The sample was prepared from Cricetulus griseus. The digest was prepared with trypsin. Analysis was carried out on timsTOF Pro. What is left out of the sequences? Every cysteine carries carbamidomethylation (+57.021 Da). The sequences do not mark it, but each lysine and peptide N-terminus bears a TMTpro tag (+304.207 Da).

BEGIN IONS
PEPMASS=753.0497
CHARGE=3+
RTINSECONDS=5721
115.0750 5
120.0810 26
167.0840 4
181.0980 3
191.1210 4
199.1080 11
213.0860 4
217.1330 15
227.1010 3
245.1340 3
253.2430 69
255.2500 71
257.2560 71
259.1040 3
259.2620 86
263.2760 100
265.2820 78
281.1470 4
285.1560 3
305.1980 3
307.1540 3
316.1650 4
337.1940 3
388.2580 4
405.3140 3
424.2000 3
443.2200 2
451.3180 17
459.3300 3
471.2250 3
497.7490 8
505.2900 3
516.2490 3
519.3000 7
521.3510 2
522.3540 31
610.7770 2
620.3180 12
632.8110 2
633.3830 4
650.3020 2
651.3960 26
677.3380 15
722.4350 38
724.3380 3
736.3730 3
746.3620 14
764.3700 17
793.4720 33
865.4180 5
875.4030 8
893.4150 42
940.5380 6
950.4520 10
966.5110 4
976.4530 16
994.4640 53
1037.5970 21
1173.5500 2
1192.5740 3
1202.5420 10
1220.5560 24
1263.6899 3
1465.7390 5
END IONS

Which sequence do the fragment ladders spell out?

The precursor ion (m/z 753.0497, charge 3+) has a neutral mass of 2256.127 Da.

y series, C-terminal end first, starting from the mass of water plus a proton (19.018):
y1 451.3180: +432.3002 = K(+304.21)
y2 522.3540: +71.0360 = A
y3 651.3960: +129.0420 = E
y4 722.4350: +71.0390 = A
y5 793.4720: +71.0370 = A
y6 940.5380: +147.0660 = F
y7 1037.5970: +97.0590 = P
y9 1263.6899: +226.0929 = perhaps E + P (order unknown)
From the last y ion to the whole peptide (MH+): 993.44 = a gap, left open

Take a proton (1.007) as the start and read the b series from the N-terminus:
b2 505.2900: +504.2827 = perhaps A + E, after taking off the terminal +304.21 (order unknown)
b3 620.3180: +115.0280 = D
b4 677.3380: +57.0200 = G
b5 764.3700: +87.0320 = S
b6 893.4150: +129.0450 = E
b7 994.4640: +101.0490 = T
b9 1220.5560: +226.0920 = perhaps E + P (order unknown)

These steps get as far as [504.2827]DGSET[226.0920]PFAAEAK, leaving the gaps open.

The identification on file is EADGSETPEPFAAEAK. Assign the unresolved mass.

(tmtpro)-EA weighs 504.287, for the gap of 504.2827.
PE weighs 226.095, for the gap of 226.0920.
Total: 2256.141 Da calculated, 2256.127 Da from the precursor.

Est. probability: 0.99
Peak annotations: 120.0810: F immonium, 181.0980: TP-H2O internal, 199.1080: TP internal, 227.1010: PE internal, 316.1650: PFA internal, 451.3180: y1, 471.2250: PEPF internal, 505.2900: b2, 519.3000: y7^2, 522.3540: y2, 620.3180: b3, 633.3830: y3-H2O, 651.3960: y3, 677.3380: b4, 722.4350: y4, 736.3730: a5, 746.3620: b5-H2O, 764.3700: b5, 793.4720: y5, 865.4180: a6, 875.4030: b6-H2O, 893.4150: b6, 940.5380: y6, 976.4530: b7-H2O, 994.4640: b7, 1037.5970: y7, 1202.5420: b9-H2O, 1220.5560: b9, 1263.6899: y9